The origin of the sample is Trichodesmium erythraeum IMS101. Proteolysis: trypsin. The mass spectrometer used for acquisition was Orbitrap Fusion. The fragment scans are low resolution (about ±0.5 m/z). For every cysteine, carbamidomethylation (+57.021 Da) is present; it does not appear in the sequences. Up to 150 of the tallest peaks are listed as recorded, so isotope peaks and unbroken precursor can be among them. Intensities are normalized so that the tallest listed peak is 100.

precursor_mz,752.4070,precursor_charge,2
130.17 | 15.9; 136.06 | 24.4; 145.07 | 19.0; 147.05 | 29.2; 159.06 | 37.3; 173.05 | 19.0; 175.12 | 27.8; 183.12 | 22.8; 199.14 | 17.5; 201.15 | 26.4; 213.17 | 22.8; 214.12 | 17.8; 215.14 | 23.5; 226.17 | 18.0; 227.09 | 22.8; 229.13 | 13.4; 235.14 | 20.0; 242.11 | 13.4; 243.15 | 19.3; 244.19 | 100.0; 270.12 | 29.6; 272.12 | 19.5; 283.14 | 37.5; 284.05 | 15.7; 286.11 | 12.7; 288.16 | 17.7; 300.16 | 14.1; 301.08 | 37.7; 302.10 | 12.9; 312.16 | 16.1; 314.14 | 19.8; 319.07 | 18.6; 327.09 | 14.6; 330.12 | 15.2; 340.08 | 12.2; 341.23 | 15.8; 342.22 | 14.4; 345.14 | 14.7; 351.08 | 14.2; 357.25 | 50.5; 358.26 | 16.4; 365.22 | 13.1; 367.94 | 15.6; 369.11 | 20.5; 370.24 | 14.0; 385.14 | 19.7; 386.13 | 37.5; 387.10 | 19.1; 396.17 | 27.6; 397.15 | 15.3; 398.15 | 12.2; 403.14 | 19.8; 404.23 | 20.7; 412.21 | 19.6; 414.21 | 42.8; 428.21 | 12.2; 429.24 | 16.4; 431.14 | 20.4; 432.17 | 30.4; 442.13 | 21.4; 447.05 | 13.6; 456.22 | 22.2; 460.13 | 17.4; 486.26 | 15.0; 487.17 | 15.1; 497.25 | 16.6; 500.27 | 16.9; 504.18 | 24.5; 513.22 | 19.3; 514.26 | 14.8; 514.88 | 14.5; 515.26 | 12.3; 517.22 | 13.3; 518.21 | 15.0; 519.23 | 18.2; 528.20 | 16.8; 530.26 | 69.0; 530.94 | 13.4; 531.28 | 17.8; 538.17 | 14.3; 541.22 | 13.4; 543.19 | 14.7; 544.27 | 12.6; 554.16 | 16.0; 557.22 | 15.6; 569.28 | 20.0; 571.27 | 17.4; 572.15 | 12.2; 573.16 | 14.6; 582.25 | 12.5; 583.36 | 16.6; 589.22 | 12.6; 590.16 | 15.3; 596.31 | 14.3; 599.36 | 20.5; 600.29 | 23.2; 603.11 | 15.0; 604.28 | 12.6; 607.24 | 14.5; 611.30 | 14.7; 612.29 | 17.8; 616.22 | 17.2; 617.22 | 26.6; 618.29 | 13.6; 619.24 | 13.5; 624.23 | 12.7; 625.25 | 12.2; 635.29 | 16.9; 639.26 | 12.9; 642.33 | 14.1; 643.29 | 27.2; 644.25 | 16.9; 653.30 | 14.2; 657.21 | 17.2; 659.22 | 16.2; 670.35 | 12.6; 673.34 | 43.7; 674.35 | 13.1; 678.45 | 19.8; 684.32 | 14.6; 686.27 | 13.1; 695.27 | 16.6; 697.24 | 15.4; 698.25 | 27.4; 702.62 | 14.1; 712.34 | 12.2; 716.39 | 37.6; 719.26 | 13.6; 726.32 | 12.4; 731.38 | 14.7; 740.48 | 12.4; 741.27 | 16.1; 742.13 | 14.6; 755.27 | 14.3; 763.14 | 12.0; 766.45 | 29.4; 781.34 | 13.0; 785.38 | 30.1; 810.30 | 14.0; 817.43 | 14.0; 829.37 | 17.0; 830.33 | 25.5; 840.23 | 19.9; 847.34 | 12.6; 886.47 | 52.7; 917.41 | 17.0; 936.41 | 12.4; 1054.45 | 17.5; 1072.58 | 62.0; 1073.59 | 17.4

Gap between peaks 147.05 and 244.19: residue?
The residue matching the gap of 97.14 is proline (P), residue mass 97.05.

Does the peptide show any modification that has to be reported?
Modifications to report: none.

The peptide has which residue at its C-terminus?
Residue: lysine (K).

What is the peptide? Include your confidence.
SGSSLWTDTLVIPK
Confidence in the match: high

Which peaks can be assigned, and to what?
244.19 y2, 1072.58 y9, 886.47 y8, 357.25 y3, 414.21 b5-H2O, 301.08 b4-H2O, 159.06 Imm-W, 432.17 b5, 785.38 y7, 147.05 y1, 600.29 b6-H2O, 456.22 y4, 569.28 y5, 145.07 b2, 319.07 b4, 1073.59 y9+i, 358.26 y3+i, 618.29 b6, 719.26 b7, 670.35 y6

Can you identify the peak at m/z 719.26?
The m/z 719.26 peak is b7, meaning the first 7 residues (SGSSLWT), charge 1+.

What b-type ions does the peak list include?
b2, b4, b5, b6 and b7.